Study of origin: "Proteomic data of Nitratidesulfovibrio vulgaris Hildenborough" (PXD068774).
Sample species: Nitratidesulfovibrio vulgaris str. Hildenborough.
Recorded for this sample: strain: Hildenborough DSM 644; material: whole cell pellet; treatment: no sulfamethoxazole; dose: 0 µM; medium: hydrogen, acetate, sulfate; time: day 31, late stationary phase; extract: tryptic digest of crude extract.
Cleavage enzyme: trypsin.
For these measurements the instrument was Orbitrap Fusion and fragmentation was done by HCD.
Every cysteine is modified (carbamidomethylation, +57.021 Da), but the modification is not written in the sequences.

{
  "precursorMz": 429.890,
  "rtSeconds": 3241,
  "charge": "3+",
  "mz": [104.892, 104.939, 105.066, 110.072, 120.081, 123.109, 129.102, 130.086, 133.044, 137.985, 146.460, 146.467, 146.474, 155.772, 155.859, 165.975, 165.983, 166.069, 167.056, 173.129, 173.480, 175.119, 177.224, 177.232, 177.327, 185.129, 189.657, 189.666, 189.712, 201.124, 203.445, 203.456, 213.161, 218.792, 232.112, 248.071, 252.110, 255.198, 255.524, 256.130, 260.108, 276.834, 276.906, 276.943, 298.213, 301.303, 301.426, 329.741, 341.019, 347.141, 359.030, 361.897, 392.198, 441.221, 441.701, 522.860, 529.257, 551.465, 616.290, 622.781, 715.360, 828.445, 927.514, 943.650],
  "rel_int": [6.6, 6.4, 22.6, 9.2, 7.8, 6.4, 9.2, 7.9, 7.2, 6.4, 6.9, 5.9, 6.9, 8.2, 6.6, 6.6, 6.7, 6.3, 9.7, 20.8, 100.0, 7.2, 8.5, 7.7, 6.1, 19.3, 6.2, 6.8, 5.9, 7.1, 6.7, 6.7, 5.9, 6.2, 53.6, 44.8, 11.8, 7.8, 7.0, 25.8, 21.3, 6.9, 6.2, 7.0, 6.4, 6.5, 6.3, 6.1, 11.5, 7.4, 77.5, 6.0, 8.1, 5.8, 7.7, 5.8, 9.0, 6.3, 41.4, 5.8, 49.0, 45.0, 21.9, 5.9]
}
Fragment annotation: 392.198 (y3 +NMK); 529.257 (y4 +H); 616.290 (y5 +S); 715.360 (y6 +V); 828.445 (y7 +I); 927.514 (y8 +V); 201.124 (b2 +LS); 129.102 (y1-H2O); 130.086 (y1-NH3); 173.129 (a2); 347.141 (int. SCV); 110.072 (imm(H)); 133.044 (imm(C(cam)))
Best candidate: LSCVIVSHNMK - very high
Formula: C54H94N16O16S2 | Monoisotopic mass: 1286.6475 Da | Matched intensity: 27% | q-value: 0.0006 | Source protein: Glycosyl transferase, group 2 family protein (DVU_2059, Q72AD8) | Residues: 3-13 | Neutral mass: 1286.648 Da | Order not shown by the fragments: L1-S2, N9-K11